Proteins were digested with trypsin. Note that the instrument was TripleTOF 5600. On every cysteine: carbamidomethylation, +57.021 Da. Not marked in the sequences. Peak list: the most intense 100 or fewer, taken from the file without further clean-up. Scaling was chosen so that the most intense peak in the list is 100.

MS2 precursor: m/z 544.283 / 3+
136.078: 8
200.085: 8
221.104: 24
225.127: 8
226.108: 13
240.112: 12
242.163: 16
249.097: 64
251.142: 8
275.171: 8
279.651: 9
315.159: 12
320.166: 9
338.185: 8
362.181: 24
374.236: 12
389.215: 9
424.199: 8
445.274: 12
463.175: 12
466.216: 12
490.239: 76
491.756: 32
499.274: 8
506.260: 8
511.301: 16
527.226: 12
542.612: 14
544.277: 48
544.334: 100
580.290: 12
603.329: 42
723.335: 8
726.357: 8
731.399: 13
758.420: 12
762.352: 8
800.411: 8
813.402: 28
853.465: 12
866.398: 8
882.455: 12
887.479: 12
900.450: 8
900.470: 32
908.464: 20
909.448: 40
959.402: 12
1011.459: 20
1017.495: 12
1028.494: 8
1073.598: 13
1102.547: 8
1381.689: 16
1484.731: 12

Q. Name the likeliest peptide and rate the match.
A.
1. [Gln->pyro-Glu]-QHLQIQSSQSHLNK [firm]

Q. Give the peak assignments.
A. y3 374.236 | y4 511.301 | y8 900.450 | y9 1028.494 | b2 249.097 | b3 362.181 | b4 490.239 | b5 603.329 | b13 1484.731 | y8-H2O 882.455 | b7-H2O 800.411 | b10-H2O 1102.547 | a2 221.104 | p^3 544.277